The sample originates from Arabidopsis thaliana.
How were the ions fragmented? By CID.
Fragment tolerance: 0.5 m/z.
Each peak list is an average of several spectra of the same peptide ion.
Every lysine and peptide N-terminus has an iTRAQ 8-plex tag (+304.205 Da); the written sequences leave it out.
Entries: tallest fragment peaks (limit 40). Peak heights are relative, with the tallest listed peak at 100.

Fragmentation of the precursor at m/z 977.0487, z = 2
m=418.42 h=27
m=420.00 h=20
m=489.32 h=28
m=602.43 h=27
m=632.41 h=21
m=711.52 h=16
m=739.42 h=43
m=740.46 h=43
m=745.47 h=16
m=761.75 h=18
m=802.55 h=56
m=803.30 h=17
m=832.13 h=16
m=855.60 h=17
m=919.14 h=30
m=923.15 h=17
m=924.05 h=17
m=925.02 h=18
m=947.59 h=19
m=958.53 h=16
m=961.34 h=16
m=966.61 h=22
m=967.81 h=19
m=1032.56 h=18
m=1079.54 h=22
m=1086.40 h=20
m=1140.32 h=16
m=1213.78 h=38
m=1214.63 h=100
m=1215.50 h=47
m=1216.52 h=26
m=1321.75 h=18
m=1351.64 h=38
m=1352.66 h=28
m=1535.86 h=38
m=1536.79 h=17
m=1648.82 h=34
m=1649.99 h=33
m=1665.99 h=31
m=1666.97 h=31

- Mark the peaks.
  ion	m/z
b3	632.41
y4	740.46
b4	745.47
y5	855.60
y7	1079.54
b8	1213.78
y9	1321.75

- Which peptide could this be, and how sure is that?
  DLVIESHDAAFK
Match confidence: secure

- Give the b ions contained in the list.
  b3, b4 and b8.

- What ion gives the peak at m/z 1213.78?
  Ion: b8. m/z: 1213.78. Corresponds to the first 8 residues (DLVIESHD), charge 1+.

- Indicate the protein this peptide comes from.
  Allene oxide synthase, chloroplastic (CYP74A, Q96242), residues 398 to 409.

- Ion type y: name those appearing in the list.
  y4, y5, y7 and y9.